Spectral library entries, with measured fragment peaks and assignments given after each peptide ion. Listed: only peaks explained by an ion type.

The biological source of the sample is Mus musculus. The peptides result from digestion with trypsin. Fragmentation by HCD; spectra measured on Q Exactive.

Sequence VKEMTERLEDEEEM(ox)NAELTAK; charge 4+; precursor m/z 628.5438
200.139 17 y2-H2O
218.149 50 y2
228.170 39 b2
315.129 14 int. NAE
319.196 65 y3
339.201 11 b3-H2O
357.212 21 b3
432.281 67 y4
543.313 19 y5-H2O
561.323 100 y5
616.302 57 b10++
632.360 68 y6
671.818 13 b11-H2O++
680.823 31 b11++
681.326 32 b11++ M+1
729.377 20 y7-NH3
736.837 11 b12-NH3++
745.342 62 b12++
746.403 72 y7
800.861 16 b13-H2O++
809.865 58 b13++
883.382 24 b14++
Estimated confidence: secure

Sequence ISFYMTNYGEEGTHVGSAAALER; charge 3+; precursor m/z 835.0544
173.128 14 a2
175.118 16 y1
183.112 7 b2-H2O
201.123 15 b2
207.112 13 int. SF-CO
216.097 9 int. TN
233.094 5 int. MT
235.107 10 int. SF
250.118 4 int. NY-CO
267.115 9 int. YM-CO
278.113 4 int. NY
283.143 31 int. FY-CO
287.134 3 y2-NH3
295.110 7 int. YM
304.160 5 y2
311.138 15 int. FY
330.180 36 b3-H2O
347.137 5 int. MTN
348.190 11 b3
350.133 3 int. YGE
378.147 3 int. YMT-H2O
379.159 4 int. TNY
380.159 4 int. SFY-H2O
396.158 4 int. YMT
398.170 18 int. SFY
417.244 8 y3
483.258 8 a4
488.281 11 y4
505.771 12 y10++
510.200 4 int. YMTN
511.252 3 b4
559.318 7 y5
584.804 6 y12++
630.354 9 y6
640.319 6 y13-H2O++
649.330 6 y13++
704.839 3 y14-H2O++
713.848 4 y14++
717.386 10 y7
733.350 3 y15-H2O++
742.357 33 y15++
774.408 100 y8
814.882 4 y16-H2O++
823.889 30 y16++
872.400 5 y17-NH3++
873.476 39 y9
880.911 22 y17++
922.428 5 y18-H2O++
922.925 14 y18-NH3++
931.434 39 y18++
987.951 8 y19-H2O++
988.448 11 y19-NH3++
996.953 27 y19++
1002.436 3 b8-H2O
1010.535 32 y10
1069.483 3 y20-H2O++
1078.486 12 y20++
1111.578 9 y11
1168.602 26 y12
1187.027 3 y22-NH3++
1279.626 3 y13-H2O
1297.647 15 y13
1426.686 6 y14
1483.709 27 y15
1646.776 6 y16
1760.818 4 y17
1861.850 3 y18
Estimated confidence: secure